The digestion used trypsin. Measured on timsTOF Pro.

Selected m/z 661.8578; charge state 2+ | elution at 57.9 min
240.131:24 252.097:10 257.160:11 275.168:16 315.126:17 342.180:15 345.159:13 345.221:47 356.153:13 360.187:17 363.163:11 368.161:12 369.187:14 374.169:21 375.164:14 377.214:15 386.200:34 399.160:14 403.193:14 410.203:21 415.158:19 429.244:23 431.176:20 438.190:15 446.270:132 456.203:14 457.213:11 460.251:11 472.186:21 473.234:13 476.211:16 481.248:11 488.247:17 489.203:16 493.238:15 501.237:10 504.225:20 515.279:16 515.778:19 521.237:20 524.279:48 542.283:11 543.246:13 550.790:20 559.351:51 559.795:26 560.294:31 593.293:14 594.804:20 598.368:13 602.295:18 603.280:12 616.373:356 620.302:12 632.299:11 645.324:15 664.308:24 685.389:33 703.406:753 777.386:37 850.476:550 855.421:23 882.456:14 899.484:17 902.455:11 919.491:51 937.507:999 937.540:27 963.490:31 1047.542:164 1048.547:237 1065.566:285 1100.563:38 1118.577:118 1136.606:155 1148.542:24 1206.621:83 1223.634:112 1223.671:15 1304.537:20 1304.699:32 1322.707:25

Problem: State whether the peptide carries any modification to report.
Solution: No reportable modification.

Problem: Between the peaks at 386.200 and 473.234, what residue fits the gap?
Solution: Measured gap 87.034 versus residue mass 87.032: a match to serine (S).

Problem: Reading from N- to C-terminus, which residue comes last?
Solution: The residue is arginine (R).

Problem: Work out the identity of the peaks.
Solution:
345.221	y3
446.270	y4
559.351	y5
616.373	y6
703.406	y7
850.476	y8
937.507	y9
1065.566	y10
1136.606	y11
1223.634	y12
386.200	b4
473.234	b5
620.302	b6
429.244	y4-NH3
598.368	y6-H2O
685.389	y7-H2O
919.491	y9-H2O
460.251	y9-H2O++
1048.547	y10-NH3
524.279	y10-H2O++
559.795	y11-H2O++
560.294	y11-NH3++
240.131	b3-H2O
456.203	b5-NH3
602.295	b6-H2O
603.280	b6-NH3
1322.707	prec
363.163	internal QSF
374.169	internal SAQS

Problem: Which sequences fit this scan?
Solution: VSAQSFSGLTGLR
Match confidence: 99%

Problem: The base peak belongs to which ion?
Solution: That peak, m/z 937.507, is y9: the last 9 residues (SFSGLTGLR), charge 1+.

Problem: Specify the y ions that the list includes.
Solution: y3, y4, y5, y6, y7, y8, y9, y10, y11 and y12.

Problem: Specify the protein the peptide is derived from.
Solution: Insulin-like growth factor-binding protein complex acid labile subunit (A0A8C1MQN9, Cyprinus carpio), residues 412 to 424 (other genes whose proteins hold it: 1).